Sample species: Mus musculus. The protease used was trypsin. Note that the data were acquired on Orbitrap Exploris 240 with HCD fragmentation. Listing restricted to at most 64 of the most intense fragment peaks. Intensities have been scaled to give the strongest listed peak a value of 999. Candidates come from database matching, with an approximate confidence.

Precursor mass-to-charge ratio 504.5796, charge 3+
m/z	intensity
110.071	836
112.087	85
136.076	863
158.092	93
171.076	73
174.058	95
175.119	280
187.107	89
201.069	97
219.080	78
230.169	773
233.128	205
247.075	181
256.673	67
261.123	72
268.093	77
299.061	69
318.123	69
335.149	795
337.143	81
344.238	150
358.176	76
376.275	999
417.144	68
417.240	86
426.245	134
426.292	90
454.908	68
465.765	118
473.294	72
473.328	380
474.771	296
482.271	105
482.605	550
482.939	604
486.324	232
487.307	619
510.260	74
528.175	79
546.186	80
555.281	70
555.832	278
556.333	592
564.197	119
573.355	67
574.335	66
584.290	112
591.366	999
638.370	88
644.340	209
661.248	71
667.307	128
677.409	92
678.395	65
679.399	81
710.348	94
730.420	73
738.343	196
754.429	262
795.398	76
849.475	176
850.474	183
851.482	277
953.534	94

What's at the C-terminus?
It is lysine (K).

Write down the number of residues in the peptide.
Residue count: 11.

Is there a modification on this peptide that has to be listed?
Yes (a TMT 6/10/11-plex tag on K11).

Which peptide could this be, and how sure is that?
MDSTEPPYSQK[TMT6plex] [0.99]

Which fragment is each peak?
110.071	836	none
112.087	85	none
136.076	863	immonium Y
158.092	93	none
171.076	73	none
174.058	95	none
175.119	280	none
187.107	89	none
201.069	97	none
219.080	78	a(2)
230.169	773	whole tag
233.128	205	none
247.075	181	b(2)
256.673	67	none
261.123	72	none
268.093	77	none
299.061	69	none
318.123	69	none
335.149	795	none
337.143	81	none
344.238	150	none
358.176	76	int. PPY
376.275	999	y(1)
417.144	68	b(4)-H2O
417.240	86	y(5)-H2O^2
426.245	134	y(5)^2
426.292	90	none
454.908	68	none
465.765	118	y(6)-H2O^2
473.294	72	none
473.328	380	none
474.771	296	y(6)^2
482.271	105	none
482.605	550	none
482.939	604	none
486.324	232	y(2)-H2O
487.307	619	y(2)-NH3
510.260	74	none
528.175	79	none
546.186	80	b(5)-H2O
555.281	70	none
555.832	278	none
556.333	592	none
564.197	119	b(5)
573.355	67	y(3)-H2O
574.335	66	y(3)-NH3
584.290	112	none
591.366	999	y(3)
638.370	88	none
644.340	209	none
661.248	71	b(6)
667.307	128	none
677.409	92	none
678.395	65	none
679.399	81	none
710.348	94	none
730.420	73	none
738.343	196	none
754.429	262	y(4)
795.398	76	none
849.475	176	none
850.474	183	none
851.482	277	y(5)
953.534	94	none

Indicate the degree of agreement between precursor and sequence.
Taking 504.5798 as the calculated m/z, the error equals -0.4 ppm.